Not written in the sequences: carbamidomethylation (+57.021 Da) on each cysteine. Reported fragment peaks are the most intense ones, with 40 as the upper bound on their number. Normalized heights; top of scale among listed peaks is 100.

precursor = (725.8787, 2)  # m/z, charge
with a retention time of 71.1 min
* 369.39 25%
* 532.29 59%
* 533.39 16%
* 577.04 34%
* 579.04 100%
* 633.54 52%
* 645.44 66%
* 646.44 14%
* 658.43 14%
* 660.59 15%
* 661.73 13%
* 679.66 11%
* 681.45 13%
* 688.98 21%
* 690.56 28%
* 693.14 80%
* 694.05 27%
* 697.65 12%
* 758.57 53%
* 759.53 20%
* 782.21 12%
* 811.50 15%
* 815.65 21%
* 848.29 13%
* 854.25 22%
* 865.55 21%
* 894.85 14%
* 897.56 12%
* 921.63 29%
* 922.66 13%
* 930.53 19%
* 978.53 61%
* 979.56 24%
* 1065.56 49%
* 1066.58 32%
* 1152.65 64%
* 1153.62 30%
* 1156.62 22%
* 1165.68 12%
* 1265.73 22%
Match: GQLSSGYILYGHR (high)
Elemental formula: C65H99N19O19 | Error: +4.4 ppm | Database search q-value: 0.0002 | Protein match: Peptidoglycan-recognition protein SC1a (PGRP-SC1a, C0HK98) | Location: 149-161 | Taxon: Drosophila melanogaster
Matched peaks: y3 +GHR 369.39; y4 +Y 532.29; y5 +L 645.44; y6 +I 758.57; y7 +Y 921.63; y8 +G 978.53; y9 +S 1065.56; y10 +S 1152.65; y10^2 577.04; y11 +L 1265.73; y11^2 633.54; y12^2 +Q 697.65; b7 693.14; y4 13C 533.39; y5 13C 646.44; b7 13C 694.05; y6 13C 759.53; y7 13C 922.66; y8 13C 979.56; y9 13C 1066.58; y10 13C 1153.62

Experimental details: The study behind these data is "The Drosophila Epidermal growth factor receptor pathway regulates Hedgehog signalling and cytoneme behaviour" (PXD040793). The sample was obtained from Drosophila melanogaster. Experimental condition: material: whole larvae; genotype: act-Gal4, Gal80ts > UAS-Ihog-RFP; treatment: RFP-Trap pull-down of Ihog-RFP; time: 18 h transgene expression; extract: RFP-Trap immunoprecipitate. The proteins were cleaved with trypsin. Peptides were fragmented with CID and the spectra were recorded on LTQ Orbitrap Velos. Fragments were measured at unit resolution, so match them within 0.5 m/z.